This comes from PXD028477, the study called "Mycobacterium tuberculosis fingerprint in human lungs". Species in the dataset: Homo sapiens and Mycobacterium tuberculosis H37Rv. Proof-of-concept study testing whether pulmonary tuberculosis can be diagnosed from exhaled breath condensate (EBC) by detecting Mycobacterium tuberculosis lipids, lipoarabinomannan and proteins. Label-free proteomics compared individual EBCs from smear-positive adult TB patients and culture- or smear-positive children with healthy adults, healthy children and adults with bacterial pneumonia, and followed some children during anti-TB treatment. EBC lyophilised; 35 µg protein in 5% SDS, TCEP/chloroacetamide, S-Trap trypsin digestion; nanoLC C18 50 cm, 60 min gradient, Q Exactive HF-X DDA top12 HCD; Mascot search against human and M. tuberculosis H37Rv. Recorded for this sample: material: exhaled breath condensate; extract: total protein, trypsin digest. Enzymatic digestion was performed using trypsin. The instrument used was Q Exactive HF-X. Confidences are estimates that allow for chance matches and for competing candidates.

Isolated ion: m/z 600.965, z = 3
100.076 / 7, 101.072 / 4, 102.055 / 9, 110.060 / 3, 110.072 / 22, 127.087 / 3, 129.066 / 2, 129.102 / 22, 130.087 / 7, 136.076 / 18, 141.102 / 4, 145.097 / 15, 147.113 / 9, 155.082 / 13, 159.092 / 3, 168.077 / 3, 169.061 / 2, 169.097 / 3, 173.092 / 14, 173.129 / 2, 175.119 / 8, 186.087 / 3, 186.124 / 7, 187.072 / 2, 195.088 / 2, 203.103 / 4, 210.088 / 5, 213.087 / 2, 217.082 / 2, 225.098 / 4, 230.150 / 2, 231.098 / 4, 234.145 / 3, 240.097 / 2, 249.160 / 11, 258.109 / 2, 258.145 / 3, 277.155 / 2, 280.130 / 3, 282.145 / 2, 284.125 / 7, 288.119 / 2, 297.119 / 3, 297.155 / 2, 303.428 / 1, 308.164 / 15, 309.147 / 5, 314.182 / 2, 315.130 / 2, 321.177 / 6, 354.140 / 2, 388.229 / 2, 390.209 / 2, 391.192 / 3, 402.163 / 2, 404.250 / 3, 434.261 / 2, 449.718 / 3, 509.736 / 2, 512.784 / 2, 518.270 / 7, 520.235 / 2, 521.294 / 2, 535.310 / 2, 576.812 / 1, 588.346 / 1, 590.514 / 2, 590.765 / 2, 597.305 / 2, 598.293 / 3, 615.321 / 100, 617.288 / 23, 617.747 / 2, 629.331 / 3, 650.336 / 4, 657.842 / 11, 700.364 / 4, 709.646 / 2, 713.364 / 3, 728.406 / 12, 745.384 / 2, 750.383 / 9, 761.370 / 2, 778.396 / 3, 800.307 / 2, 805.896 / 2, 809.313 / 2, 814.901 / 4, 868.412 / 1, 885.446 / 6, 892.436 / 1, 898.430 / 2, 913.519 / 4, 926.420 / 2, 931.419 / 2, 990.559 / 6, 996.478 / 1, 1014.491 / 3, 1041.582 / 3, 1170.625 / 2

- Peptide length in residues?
  Residues: 17.

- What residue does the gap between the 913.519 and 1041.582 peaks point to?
  The gap amounts to 128.063; the matching residue is glutamine (Q) at residue mass 128.059.

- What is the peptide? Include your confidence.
  ATEGQGSEQK[Carbamidomethyl]IPGATNR
Match confidence: strong

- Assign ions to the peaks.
  101.072 = imm(Q) | 102.055 = imm(E) | 129.066 = internal GA | 145.097 = a2 | 155.082 = b2-18 | 169.061 = internal EG-18 | 173.092 = b2 | 175.119 = y1 | 186.087 = internal GQ | 187.072 = internal EG | 203.103 = internal TE-28 | 213.087 = internal TE-18 | 217.082 = internal SE | 231.098 = internal TE | 240.097 = internal EQ-18 | 258.109 = internal EQ | 284.125 = b3-18 | 288.119 = internal TEG | 297.119 = internal EGQ-18 | 308.164 = y6^2 | 314.182 = internal QK[Carbamidomethyl] | 315.130 = internal EGQ | 390.209 = y3 | 402.163 = internal QGSE | 512.784 = y9-17^2 | 518.270 = y5 | 521.294 = y9^2 | 576.812 = y10-18^2 | 597.305 = y6-18 | 598.293 = y6-17 | 615.321 = y6 | 629.331 = y11^2 | 657.842 = y12^2 | 713.364 = y13-17^2 | 728.406 = y7 | 750.383 = y14^2 | 805.896 = y15-18^2 | 814.901 = y15^2 | 913.519 = y8 | 1041.582 = y9 | 1170.625 = y10

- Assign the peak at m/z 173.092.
  m/z 173.092, ion b2, the first 2 residues (AT), charge 1+.